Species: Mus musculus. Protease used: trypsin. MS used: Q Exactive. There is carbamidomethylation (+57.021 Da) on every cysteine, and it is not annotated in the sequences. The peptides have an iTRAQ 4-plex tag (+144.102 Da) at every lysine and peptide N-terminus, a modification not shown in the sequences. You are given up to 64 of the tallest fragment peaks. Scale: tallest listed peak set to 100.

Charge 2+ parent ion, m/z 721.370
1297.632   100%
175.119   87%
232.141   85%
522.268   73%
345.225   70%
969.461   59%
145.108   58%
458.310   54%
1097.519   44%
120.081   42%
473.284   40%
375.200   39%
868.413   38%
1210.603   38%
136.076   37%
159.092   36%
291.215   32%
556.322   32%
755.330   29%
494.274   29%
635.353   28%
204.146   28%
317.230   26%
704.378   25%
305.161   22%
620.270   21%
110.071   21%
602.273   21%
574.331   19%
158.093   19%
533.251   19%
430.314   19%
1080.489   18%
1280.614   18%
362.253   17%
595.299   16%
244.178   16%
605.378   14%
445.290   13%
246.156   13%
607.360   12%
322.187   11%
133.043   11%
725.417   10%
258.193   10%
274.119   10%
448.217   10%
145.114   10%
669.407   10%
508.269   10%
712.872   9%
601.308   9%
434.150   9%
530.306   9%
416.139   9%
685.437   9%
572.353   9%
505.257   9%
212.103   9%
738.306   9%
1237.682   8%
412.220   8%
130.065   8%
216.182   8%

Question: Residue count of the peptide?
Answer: Peptide length = 10 residues.

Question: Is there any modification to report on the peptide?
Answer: Nope.

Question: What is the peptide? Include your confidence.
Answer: SLQTICSWFR
Assignment confidence: 0.99
Could also be: -

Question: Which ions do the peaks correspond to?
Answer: [(120.081, "F immonium"), (133.043, "C(cam) immonium"), (145.108, "intact tag"), (158.093, "y1-NH3"), (159.092, "W immonium"), (175.119, "y1"), (204.146, "a1"), (232.141, "b1"), (274.119, "int SW"), (305.161, "y2-NH3"), (317.230, "a2"), (322.187, "y2"), (345.225, "b2"), (416.139, "int CSW-H2O"), (434.150, "int CSW"), (445.290, "a3"), (473.284, "b3"), (508.269, "y3"), (556.322, "b4-H2O"), (574.331, "b4"), (595.299, "y4"), (669.407, "b5-H2O"), (738.306, "y5-NH3"), (755.330, "y5"), (868.413, "y6"), (969.461, "y7"), (1080.489, "y8-NH3"), (1097.519, "y8"), (1210.603, "y9")]

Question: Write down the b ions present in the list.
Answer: b1, b2, b3 and b4.

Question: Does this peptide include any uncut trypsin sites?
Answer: Zero missed sites.